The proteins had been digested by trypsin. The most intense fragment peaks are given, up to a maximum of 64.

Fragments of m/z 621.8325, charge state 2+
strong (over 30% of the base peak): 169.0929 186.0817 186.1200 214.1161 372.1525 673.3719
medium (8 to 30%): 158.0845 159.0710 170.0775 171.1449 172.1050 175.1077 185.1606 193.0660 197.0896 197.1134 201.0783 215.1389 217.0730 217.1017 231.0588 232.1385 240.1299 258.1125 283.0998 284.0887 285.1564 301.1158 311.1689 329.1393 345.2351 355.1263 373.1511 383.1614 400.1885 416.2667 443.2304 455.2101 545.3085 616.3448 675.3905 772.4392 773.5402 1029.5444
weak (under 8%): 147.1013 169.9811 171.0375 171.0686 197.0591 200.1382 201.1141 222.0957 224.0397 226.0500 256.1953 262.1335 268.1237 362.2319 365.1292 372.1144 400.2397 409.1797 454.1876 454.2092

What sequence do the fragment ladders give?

The precursor at m/z 621.8325, charge 2+, has a neutral mass of 1241.650 Da.

y series (read from the C-terminus; start 19.018, water plus a proton):
y2 232.1385: +213.1207 = a gap that could be G + R, or N + V
y3 345.2351: +113.0966 = L/I
y4 416.2667: +71.0316 = A
y5 545.3085: +129.0418 = E
y6 616.3448: +71.0363 = A
y7 673.3719: +57.0271 = G
y8 772.4392: +99.0673 = V
y 1029.5444: +257.1052 = a gap that could be A + W, or E + Q
Subtracting the last y ion from MH+: 213.11 = a gap that could be G + R, or N + V

b series, read from the N-terminus, starting from a proton (1.007):
b2 214.1161: +213.1088 = a gap that could be G + R, or N + V
b3 285.1564: +71.0403 = A
b4 400.1885: +115.0321 = D

Given the precursor mass, the b ion at 400.1885 and the y ion at 772.4392 break bonds that are 71.04 apart: A

These singly charged ions give only part of the sequence: [213.1088]ADAVGAEAL[213.1207]. Any L could be I.

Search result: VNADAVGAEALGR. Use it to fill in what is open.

VN accounts for the 213.1088 gap (calc. 213.111).
GR accounts for the 213.1207 gap (calc. 213.123).
The peptide's calculated mass is 1241.636 Da.

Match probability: 99%
What each peak is: 214.12 -> b2 | 673.37 -> y7 | 186.12 -> a2 | 372.15 -> internal-NADA | 416.27 -> y4 | 197.09 -> b2-NH3 | 383.16 -> b4-NH3 | 400.19 -> b4 | 301.12 -> internal-NAD | 545.31 -> y5 | 345.24 -> y3 | 772.44 -> y8 | 285.16 -> b3 | 232.14 -> y2 | 258.11 -> internal-ADA | 616.34 -> y6 | 373.15 -> internal-NADA+i | 1029.54 -> y11 | 454.19 -> b5-NH3